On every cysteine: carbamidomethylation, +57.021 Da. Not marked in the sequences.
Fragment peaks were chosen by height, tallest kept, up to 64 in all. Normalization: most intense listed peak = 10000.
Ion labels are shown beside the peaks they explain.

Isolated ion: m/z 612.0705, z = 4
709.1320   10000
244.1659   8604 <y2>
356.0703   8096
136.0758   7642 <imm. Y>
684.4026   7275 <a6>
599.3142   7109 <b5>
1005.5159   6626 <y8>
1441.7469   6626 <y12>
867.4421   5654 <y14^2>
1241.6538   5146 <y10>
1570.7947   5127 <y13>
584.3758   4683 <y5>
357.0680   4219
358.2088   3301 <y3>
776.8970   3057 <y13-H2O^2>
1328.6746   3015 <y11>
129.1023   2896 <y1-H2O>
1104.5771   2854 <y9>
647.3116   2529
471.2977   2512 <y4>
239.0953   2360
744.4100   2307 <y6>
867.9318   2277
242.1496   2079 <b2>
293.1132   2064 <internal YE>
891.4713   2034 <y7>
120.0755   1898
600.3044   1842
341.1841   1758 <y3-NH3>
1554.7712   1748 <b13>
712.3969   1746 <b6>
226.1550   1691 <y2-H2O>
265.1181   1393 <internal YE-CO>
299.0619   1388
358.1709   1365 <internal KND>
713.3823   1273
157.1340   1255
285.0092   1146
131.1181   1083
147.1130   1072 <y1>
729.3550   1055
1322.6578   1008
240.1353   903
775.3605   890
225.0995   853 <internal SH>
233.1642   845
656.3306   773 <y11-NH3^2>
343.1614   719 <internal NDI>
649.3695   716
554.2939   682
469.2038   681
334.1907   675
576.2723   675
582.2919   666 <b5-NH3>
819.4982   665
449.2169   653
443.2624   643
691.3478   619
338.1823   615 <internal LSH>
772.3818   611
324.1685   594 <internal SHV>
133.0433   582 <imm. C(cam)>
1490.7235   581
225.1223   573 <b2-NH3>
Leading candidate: LQKNDIYELSHVNFCLLNPK
How sure: 99%
Chemical formula: C110H173N29O32S
Monoisotopic mass: 2444.2522 Da
Precursor error: +0.3 ppm
Share of listed intensity explained: 68%
Bonds covered: 16 of 19
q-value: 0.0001
Species: Plasmodium falciparum
Neutral mass: 2444.253 Da
Order not shown by the fragments: L1-Q2, K3-D5

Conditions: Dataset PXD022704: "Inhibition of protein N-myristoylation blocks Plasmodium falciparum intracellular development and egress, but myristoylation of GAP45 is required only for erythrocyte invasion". The sample material stems from Plasmodium falciparum 3D7. Sample details: strain: 3D7; material: schizont-stage parasites (saponin-lysed infected erythrocytes); treatment: vehicle (DMSO); time: 11 hours labelling, 34 to 45 hours post-invasion; medium: RPMI 1640 with Albumax II; extract: YnMyr-labelled proteins, neutravidin enriched. Enzyme used for proteolysis: trypsin. Run on Q Exactive.